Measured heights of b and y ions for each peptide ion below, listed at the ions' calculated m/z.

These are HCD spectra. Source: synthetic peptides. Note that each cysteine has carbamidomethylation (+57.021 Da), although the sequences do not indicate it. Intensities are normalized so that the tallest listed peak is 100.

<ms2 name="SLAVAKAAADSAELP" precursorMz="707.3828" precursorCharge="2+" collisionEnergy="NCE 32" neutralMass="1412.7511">
<ms2>
<ion mz="116.07" intensity="100" assignment="y1"/>
<ion mz="201.12" intensity="43" assignment="b2"/>
<ion mz="229.15" intensity="42" assignment="y2"/>
<ion mz="272.16" intensity="45" assignment="b3"/>
<ion mz="358.20" intensity="2" assignment="y3"/>
<ion mz="371.23" intensity="20" assignment="b4"/>
<ion mz="442.27" intensity="13" assignment="b5"/>
<ion mz="449.75" intensity="4" assignment="b10^2"/>
<ion mz="493.27" intensity="20" assignment="b11^2"/>
<ion mz="528.79" intensity="4" assignment="b12^2"/>
<ion mz="570.36" intensity="5" assignment="b6"/>
<ion mz="571.81" intensity="2" assignment="y12^2"/>
<ion mz="593.31" intensity="3" assignment="b13^2"/>
<ion mz="641.40" intensity="15" assignment="b7"/>
<ion mz="712.44" intensity="20" assignment="b8"/>
<ion mz="783.47" intensity="12" assignment="b9"/>
<ion mz="898.50" intensity="19" assignment="b10"/>
<ion mz="972.50" intensity="2" assignment="y10"/>
<ion mz="985.53" intensity="30" assignment="b11"/>
<ion mz="1043.54" intensity="2" assignment="y11"/>
<ion mz="1056.57" intensity="22" assignment="b12"/>
<ion mz="1185.61" intensity="64" assignment="b13"/>
<ion mz="1298.70" intensity="10" assignment="b14"/>
</ms2>
</ms2>

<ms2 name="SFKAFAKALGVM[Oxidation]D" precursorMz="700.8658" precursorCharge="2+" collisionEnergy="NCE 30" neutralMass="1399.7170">
<ms2>
<ion mz="134.04" intensity="6" assignment="y1"/>
<ion mz="235.11" intensity="21" assignment="b2"/>
<ion mz="281.08" intensity="100" assignment="y2"/>
<ion mz="363.20" intensity="12" assignment="b3"/>
<ion mz="380.15" intensity="11" assignment="y3"/>
<ion mz="434.24" intensity="63" assignment="b4"/>
<ion mz="437.17" intensity="19" assignment="y4"/>
<ion mz="550.25" intensity="14" assignment="y5"/>
<ion mz="560.83" intensity="10" assignment="b11^2"/>
<ion mz="581.31" intensity="20" assignment="b5"/>
<ion mz="583.82" intensity="56" assignment="y11^2"/>
<ion mz="621.29" intensity="12" assignment="y6"/>
<ion mz="652.35" intensity="14" assignment="b6"/>
<ion mz="657.35" intensity="7" assignment="y12^2"/>
<ion mz="749.39" intensity="16" assignment="y7"/>
<ion mz="780.44" intensity="7" assignment="b7"/>
<ion mz="820.42" intensity="28" assignment="y8"/>
<ion mz="851.48" intensity="12" assignment="b8"/>
<ion mz="964.56" intensity="20" assignment="b9"/>
<ion mz="967.49" intensity="61" assignment="y9"/>
<ion mz="1038.53" intensity="60" assignment="y10"/>
<ion mz="1120.65" intensity="24" assignment="b11"/>
<ion mz="1166.62" intensity="15" assignment="y11"/>
</ms2>
</ms2>

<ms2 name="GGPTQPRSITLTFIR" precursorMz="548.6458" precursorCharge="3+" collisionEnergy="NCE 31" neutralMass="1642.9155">
<ms2>
<ion mz="115.05" intensity="5" assignment="b2"/>
<ion mz="175.12" intensity="8" assignment="y1"/>
<ion mz="212.10" intensity="3" assignment="b3"/>
<ion mz="268.66" intensity="1" assignment="y4^2"/>
<ion mz="288.20" intensity="2" assignment="y2"/>
<ion mz="313.15" intensity="4" assignment="b4"/>
<ion mz="435.27" intensity="8" assignment="y3"/>
<ion mz="441.21" intensity="2" assignment="b5"/>
<ion mz="498.27" intensity="1" assignment="b10^2"/>
<ion mz="536.32" intensity="22" assignment="y4"/>
<ion mz="553.84" intensity="3" assignment="y9^2"/>
<ion mz="602.36" intensity="100" assignment="y10^2"/>
<ion mz="649.40" intensity="12" assignment="y5"/>
<ion mz="666.39" intensity="45" assignment="y11^2"/>
<ion mz="716.92" intensity="63" assignment="y12^2"/>
<ion mz="750.45" intensity="15" assignment="y6"/>
<ion mz="765.44" intensity="27" assignment="y13^2"/>
<ion mz="781.40" intensity="1" assignment="b8"/>
<ion mz="894.48" intensity="2" assignment="b9"/>
<ion mz="950.57" intensity="3" assignment="y8"/>
<ion mz="995.53" intensity="1" assignment="b10"/>
</ms2>
</ms2>

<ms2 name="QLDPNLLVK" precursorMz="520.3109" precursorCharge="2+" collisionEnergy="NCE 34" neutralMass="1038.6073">
<ms2>
<ion mz="147.11" intensity="44" assignment="y1"/>
<ion mz="242.15" intensity="7" assignment="b2"/>
<ion mz="246.18" intensity="31" assignment="y2"/>
<ion mz="342.23" intensity="49" assignment="y6^2"/>
<ion mz="357.18" intensity="3" assignment="b3"/>
<ion mz="359.27" intensity="20" assignment="y3"/>
<ion mz="399.74" intensity="5" assignment="y7^2"/>
<ion mz="472.35" intensity="12" assignment="y4"/>
<ion mz="586.39" intensity="18" assignment="y5"/>
<ion mz="681.36" intensity="3" assignment="b6"/>
<ion mz="683.45" intensity="100" assignment="y6"/>
<ion mz="798.47" intensity="40" assignment="y7"/>
<ion mz="911.56" intensity="5" assignment="y8"/>
</ms2>
</ms2>

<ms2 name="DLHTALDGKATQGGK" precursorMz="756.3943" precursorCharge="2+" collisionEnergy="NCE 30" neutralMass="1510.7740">
<ms2>
<ion mz="147.11" intensity="22" assignment="y1"/>
<ion mz="261.16" intensity="22" assignment="y3"/>
<ion mz="366.18" intensity="89" assignment="b3"/>
<ion mz="467.22" intensity="44" assignment="b4"/>
<ion mz="490.26" intensity="22" assignment="y5"/>
<ion mz="538.26" intensity="44" assignment="b5"/>
<ion mz="561.30" intensity="22" assignment="y6"/>
<ion mz="642.34" intensity="100" assignment="y13^2"/>
<ion mz="651.35" intensity="22" assignment="b6"/>
<ion mz="698.88" intensity="44" assignment="y14^2"/>
<ion mz="746.42" intensity="56" assignment="y8"/>
<ion mz="766.37" intensity="22" assignment="b7"/>
<ion mz="861.44" intensity="67" assignment="y9"/>
<ion mz="974.53" intensity="56" assignment="y10"/>
<ion mz="1045.56" intensity="78" assignment="y11"/>
<ion mz="1146.61" intensity="89" assignment="y12"/>
</ms2>
</ms2>

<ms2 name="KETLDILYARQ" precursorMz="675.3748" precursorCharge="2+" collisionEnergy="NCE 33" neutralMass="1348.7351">
<ms2>
<ion mz="147.08" intensity="25" assignment="y1"/>
<ion mz="258.14" intensity="44" assignment="b2"/>
<ion mz="303.18" intensity="11" assignment="y2"/>
<ion mz="359.19" intensity="22" assignment="b3"/>
<ion mz="374.21" intensity="28" assignment="y3"/>
<ion mz="472.28" intensity="14" assignment="b4"/>
<ion mz="537.28" intensity="61" assignment="y4"/>
<ion mz="587.30" intensity="31" assignment="b5"/>
<ion mz="602.34" intensity="19" assignment="b10^2"/>
<ion mz="650.36" intensity="81" assignment="y5"/>
<ion mz="700.39" intensity="17" assignment="b6"/>
<ion mz="763.45" intensity="81" assignment="y6"/>
<ion mz="813.47" intensity="8" assignment="b7"/>
<ion mz="878.47" intensity="86" assignment="y7"/>
<ion mz="991.56" intensity="39" assignment="y8"/>
<ion mz="1092.60" intensity="100" assignment="y9"/>
<ion mz="1221.65" intensity="53" assignment="y10"/>
</ms2>
</ms2>

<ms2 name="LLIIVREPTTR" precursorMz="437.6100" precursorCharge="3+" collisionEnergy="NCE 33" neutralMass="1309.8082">
<ms2>
<ion mz="175.12" intensity="36" assignment="y1"/>
<ion mz="227.18" intensity="15" assignment="b2"/>
<ion mz="276.17" intensity="10" assignment="y2"/>
<ion mz="340.26" intensity="9" assignment="b3"/>
<ion mz="377.21" intensity="11" assignment="y3"/>
<ion mz="380.21" intensity="2" assignment="y6^2"/>
<ion mz="429.74" intensity="11" assignment="y7^2"/>
<ion mz="453.34" intensity="5" assignment="b4"/>
<ion mz="474.27" intensity="19" assignment="y4"/>
<ion mz="486.29" intensity="32" assignment="y8^2"/>
<ion mz="542.83" intensity="100" assignment="y9^2"/>
<ion mz="552.41" intensity="10" assignment="b5"/>
<ion mz="568.86" intensity="3" assignment="b10^2"/>
<ion mz="599.37" intensity="30" assignment="y10^2"/>
<ion mz="603.31" intensity="8" assignment="y5"/>
<ion mz="708.51" intensity="7" assignment="b6"/>
<ion mz="759.41" intensity="15" assignment="y6"/>
</ms2>
</ms2>

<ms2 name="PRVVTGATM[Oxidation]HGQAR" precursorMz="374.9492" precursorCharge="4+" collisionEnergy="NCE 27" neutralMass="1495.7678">
<ms2>
<ion mz="175.12" intensity="12" assignment="y1"/>
<ion mz="177.12" intensity="12" assignment="b3^2"/>
<ion mz="226.65" intensity="21" assignment="b4^2"/>
<ion mz="246.16" intensity="8" assignment="y2"/>
<ion mz="254.16" intensity="68" assignment="b2"/>
<ion mz="272.80" intensity="2" assignment="y7^3"/>
<ion mz="277.18" intensity="13" assignment="b5^2"/>
<ion mz="284.65" intensity="39" assignment="y5^2"/>
<ion mz="296.48" intensity="3" assignment="y8^3"/>
<ion mz="305.69" intensity="4" assignment="b6^2"/>
<ion mz="349.17" intensity="5" assignment="y10^3"/>
<ion mz="353.23" intensity="83" assignment="b3"/>
<ion mz="358.17" intensity="19" assignment="y6^2"/>
<ion mz="374.21" intensity="12" assignment="y3"/>
<ion mz="382.19" intensity="1" assignment="y11^3"/>
<ion mz="408.69" intensity="55" assignment="y7^2"/>
<ion mz="415.21" intensity="1" assignment="y12^3"/>
<ion mz="431.24" intensity="82" assignment="y4"/>
<ion mz="444.21" intensity="30" assignment="y8^2"/>
<ion mz="452.30" intensity="93" assignment="b4"/>
<ion mz="467.25" intensity="2" assignment="y13^3"/>
<ion mz="472.72" intensity="100" assignment="y9^2"/>
<ion mz="523.25" intensity="49" assignment="y10^2"/>
<ion mz="553.35" intensity="7" assignment="b5"/>
<ion mz="568.30" intensity="68" assignment="y5"/>
<ion mz="610.37" intensity="19" assignment="b6"/>
<ion mz="681.40" intensity="4" assignment="b7"/>
<ion mz="715.33" intensity="10" assignment="y6"/>
<ion mz="816.38" intensity="5" assignment="y7"/>
<ion mz="887.42" intensity="1" assignment="y8"/>
</ms2>
</ms2>

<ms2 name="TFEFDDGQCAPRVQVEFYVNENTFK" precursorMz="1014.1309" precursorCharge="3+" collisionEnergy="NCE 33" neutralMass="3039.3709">
<ms2>
<ion mz="147.11" intensity="17" assignment="y1"/>
<ion mz="249.12" intensity="100" assignment="b2"/>
<ion mz="294.18" intensity="33" assignment="y2"/>
<ion mz="378.17" intensity="32" assignment="b3"/>
<ion mz="395.23" intensity="19" assignment="y3"/>
<ion mz="509.27" intensity="24" assignment="y4"/>
<ion mz="525.23" intensity="4" assignment="b4"/>
<ion mz="638.31" intensity="19" assignment="y5"/>
<ion mz="752.36" intensity="32" assignment="y6"/>
<ion mz="851.43" intensity="17" assignment="y7"/>
<ion mz="935.48" intensity="14" assignment="y15^2"/>
<ion mz="971.00" intensity="9" assignment="y16^2"/>
<ion mz="1051.01" intensity="12" assignment="y17^2"/>
<ion mz="1143.55" intensity="23" assignment="y19^2"/>
<ion mz="1161.56" intensity="12" assignment="y9"/>
<ion mz="1201.07" intensity="10" assignment="y20^2"/>
<ion mz="1258.58" intensity="8" assignment="y21^2"/>
<ion mz="1290.60" intensity="9" assignment="y10"/>
<ion mz="1323.58" intensity="5" assignment="b22^2"/>
<ion mz="1332.11" intensity="8" assignment="y22^2"/>
<ion mz="1389.67" intensity="5" assignment="y11"/>
<ion mz="1396.63" intensity="4" assignment="y23^2"/>
</ms2>
</ms2>

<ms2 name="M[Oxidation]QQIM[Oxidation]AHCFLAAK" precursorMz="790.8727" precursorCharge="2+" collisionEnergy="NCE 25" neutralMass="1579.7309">
<ms2>
<ion mz="147.11" intensity="21" assignment="y1"/>
<ion mz="218.15" intensity="70" assignment="y2"/>
<ion mz="276.10" intensity="69" assignment="b2"/>
<ion mz="289.19" intensity="77" assignment="y3"/>
<ion mz="404.16" intensity="100" assignment="b3"/>
<ion mz="646.78" intensity="26" assignment="b10^2"/>
<ion mz="653.33" intensity="30" assignment="y11^2"/>
<ion mz="682.30" intensity="79" assignment="b11^2"/>
<ion mz="717.82" intensity="36" assignment="b12^2"/>
<ion mz="846.43" intensity="36" assignment="y7"/>
<ion mz="872.38" intensity="31" assignment="b7"/>
<ion mz="917.47" intensity="84" assignment="y8"/>
<ion mz="1032.41" intensity="20" assignment="b8"/>
<ion mz="1064.50" intensity="100" assignment="y9"/>
<ion mz="1177.59" intensity="80" assignment="y10"/>
<ion mz="1292.56" intensity="30" assignment="b10"/>
<ion mz="1305.64" intensity="64" assignment="y11"/>
<ion mz="1363.60" intensity="26" assignment="b11"/>
</ms2>
</ms2>

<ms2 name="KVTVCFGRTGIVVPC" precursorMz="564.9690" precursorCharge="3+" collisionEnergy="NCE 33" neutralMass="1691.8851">
<ms2>
<ion mz="179.05" intensity="31" assignment="y1"/>
<ion mz="228.17" intensity="3" assignment="b2"/>
<ion mz="276.10" intensity="100" assignment="y2"/>
<ion mz="329.22" intensity="1" assignment="b3"/>
<ion mz="375.17" intensity="1" assignment="y3"/>
<ion mz="428.29" intensity="2" assignment="b4"/>
<ion mz="553.79" intensity="7" assignment="b10^2"/>
<ion mz="588.32" intensity="1" assignment="b5"/>
<ion mz="610.33" intensity="20" assignment="b11^2"/>
<ion mz="659.87" intensity="21" assignment="b12^2"/>
<ion mz="709.40" intensity="4" assignment="b13^2"/>
<ion mz="1219.66" intensity="3" assignment="b11"/>
<ion mz="1318.73" intensity="3" assignment="b12"/>
</ms2>
</ms2>

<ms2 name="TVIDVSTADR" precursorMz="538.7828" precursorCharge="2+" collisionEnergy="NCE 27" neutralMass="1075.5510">
<ms2>
<ion mz="175.12" intensity="5" assignment="y1"/>
<ion mz="201.12" intensity="56" assignment="b2"/>
<ion mz="314.21" intensity="5" assignment="b3"/>
<ion mz="361.18" intensity="3" assignment="y3"/>
<ion mz="429.23" intensity="9" assignment="b4"/>
<ion mz="438.72" intensity="8" assignment="y8^2"/>
<ion mz="462.23" intensity="9" assignment="y4"/>
<ion mz="528.30" intensity="2" assignment="b5"/>
<ion mz="549.26" intensity="38" assignment="y5"/>
<ion mz="648.33" intensity="28" assignment="y6"/>
<ion mz="763.36" intensity="57" assignment="y7"/>
<ion mz="876.44" intensity="100" assignment="y8"/>
</ms2>
</ms2>

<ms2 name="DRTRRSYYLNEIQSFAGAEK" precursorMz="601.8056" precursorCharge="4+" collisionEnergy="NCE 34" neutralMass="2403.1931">
<ms2>
<ion mz="147.11" intensity="43" assignment="y1"/>
<ion mz="258.14" intensity="14" assignment="b6^3"/>
<ion mz="276.16" intensity="13" assignment="y2"/>
<ion mz="347.19" intensity="6" assignment="y3"/>
<ion mz="366.85" intensity="3" assignment="b8^3"/>
<ion mz="404.21" intensity="30" assignment="y4"/>
<ion mz="442.56" intensity="35" assignment="b10^3"/>
<ion mz="468.24" intensity="3" assignment="b7^2"/>
<ion mz="475.25" intensity="36" assignment="y5"/>
<ion mz="485.58" intensity="100" assignment="b11^3"/>
<ion mz="523.27" intensity="14" assignment="b12^3"/>
<ion mz="529.28" intensity="6" assignment="b4"/>
<ion mz="565.96" intensity="10" assignment="b13^3"/>
<ion mz="594.97" intensity="5" assignment="b14^3"/>
<ion mz="606.32" intensity="13" assignment="b9^2"/>
<ion mz="622.32" intensity="22" assignment="y6"/>
<ion mz="663.34" intensity="35" assignment="b10^2"/>
<ion mz="709.35" intensity="49" assignment="y7"/>
<ion mz="710.36" intensity="32" assignment="b18^3"/>
<ion mz="727.86" intensity="73" assignment="b11^2"/>
<ion mz="784.40" intensity="11" assignment="b12^2"/>
<ion mz="837.41" intensity="32" assignment="y8"/>
<ion mz="848.43" intensity="5" assignment="b13^2"/>
<ion mz="950.49" intensity="6" assignment="y9"/>
</ms2>
</ms2>

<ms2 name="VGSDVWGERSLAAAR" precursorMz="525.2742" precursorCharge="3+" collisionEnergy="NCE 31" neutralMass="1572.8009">
<ms2>
<ion mz="157.10" intensity="7" assignment="b2"/>
<ion mz="175.12" intensity="3" assignment="y1"/>
<ion mz="244.13" intensity="1" assignment="b3"/>
<ion mz="359.16" intensity="4" assignment="b4"/>
<ion mz="372.73" intensity="2" assignment="y7^2"/>
<ion mz="388.23" intensity="1" assignment="y4"/>
<ion mz="465.76" intensity="12" assignment="y9^2"/>
<ion mz="558.80" intensity="31" assignment="y10^2"/>
<ion mz="608.33" intensity="22" assignment="y11^2"/>
<ion mz="665.85" intensity="13" assignment="y12^2"/>
<ion mz="700.35" intensity="1" assignment="b14^2"/>
<ion mz="709.36" intensity="35" assignment="y13^2"/>
<ion mz="737.87" intensity="100" assignment="y14^2"/>
</ms2>
</ms2>